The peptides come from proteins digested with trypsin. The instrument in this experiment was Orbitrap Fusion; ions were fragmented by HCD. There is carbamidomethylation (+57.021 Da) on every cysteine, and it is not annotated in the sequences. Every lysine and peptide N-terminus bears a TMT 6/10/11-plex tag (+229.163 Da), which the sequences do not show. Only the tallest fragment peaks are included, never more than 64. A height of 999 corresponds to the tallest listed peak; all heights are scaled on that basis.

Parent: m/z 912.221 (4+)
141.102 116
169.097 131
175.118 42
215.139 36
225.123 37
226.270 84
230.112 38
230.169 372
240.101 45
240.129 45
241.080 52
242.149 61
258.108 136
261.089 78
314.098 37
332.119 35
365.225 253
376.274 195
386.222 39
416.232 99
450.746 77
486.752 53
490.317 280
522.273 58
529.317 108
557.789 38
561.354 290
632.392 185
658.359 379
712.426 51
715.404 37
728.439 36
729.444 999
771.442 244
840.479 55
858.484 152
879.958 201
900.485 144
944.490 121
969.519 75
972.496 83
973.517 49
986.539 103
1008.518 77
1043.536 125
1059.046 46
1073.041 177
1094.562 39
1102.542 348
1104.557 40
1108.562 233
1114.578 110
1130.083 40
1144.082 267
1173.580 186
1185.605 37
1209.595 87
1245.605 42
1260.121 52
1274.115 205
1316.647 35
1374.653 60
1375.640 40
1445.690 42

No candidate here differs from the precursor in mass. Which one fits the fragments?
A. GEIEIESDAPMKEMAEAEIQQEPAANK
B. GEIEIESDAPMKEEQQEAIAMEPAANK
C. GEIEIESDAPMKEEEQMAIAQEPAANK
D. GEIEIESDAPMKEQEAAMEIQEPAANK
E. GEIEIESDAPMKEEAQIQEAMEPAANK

D, namely GEIEIESDAPMKEQEAAMEIQEPAANK. Matched fragment ions of the b and y series: 17 for A, 17 for B, 17 for C, 22 for D and 17 for E.

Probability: 99%
Peak identities: y1 = 376.274, y2 = 490.317, y3 = 561.354, y4 = 632.392, y5 = 729.444, y5++ = 365.225, y6 = 858.484, y7 = 986.539, b2 = 416.232, b3 = 529.317, b4 = 658.359, b5 = 771.442, b6 = 900.485, b8 = 1102.542, b9 = 1173.580, b13++ = 944.490, b14++ = 1008.518, b15++ = 1073.041, b16++ = 1108.562, b17++ = 1144.082, b18++ = 1209.595, b19++ = 1274.115, y6-H2O = 840.479, y16-NH3++ = 1114.578, internal AP-CO = 141.102, internal AP = 169.097, internal EQ-CO = 230.112, internal IQ = 242.149, internal EQ = 258.108, internal ME = 261.089, internal PMKEQE = 972.496, cleaved tag = 230.169